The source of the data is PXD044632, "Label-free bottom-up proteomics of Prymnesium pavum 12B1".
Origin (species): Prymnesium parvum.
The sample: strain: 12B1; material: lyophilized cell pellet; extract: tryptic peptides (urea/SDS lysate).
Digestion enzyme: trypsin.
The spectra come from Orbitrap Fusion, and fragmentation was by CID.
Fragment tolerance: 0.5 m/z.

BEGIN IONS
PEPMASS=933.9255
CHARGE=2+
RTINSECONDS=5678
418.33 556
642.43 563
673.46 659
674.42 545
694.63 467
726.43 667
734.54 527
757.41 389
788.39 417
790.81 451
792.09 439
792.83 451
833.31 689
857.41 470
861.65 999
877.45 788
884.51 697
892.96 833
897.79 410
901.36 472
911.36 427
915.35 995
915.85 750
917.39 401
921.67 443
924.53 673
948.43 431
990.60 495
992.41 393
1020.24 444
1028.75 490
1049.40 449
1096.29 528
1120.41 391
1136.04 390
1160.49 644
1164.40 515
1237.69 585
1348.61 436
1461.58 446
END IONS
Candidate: AELMNAFAAAEADGVDGSK 0.60 / another sequence or form 0.40
Neutral mass: 1865.836 Da
Peak identities: 877.45 y9 | 948.43 y10 | 990.60 b10 | 1237.69 y13 | 1461.58 b15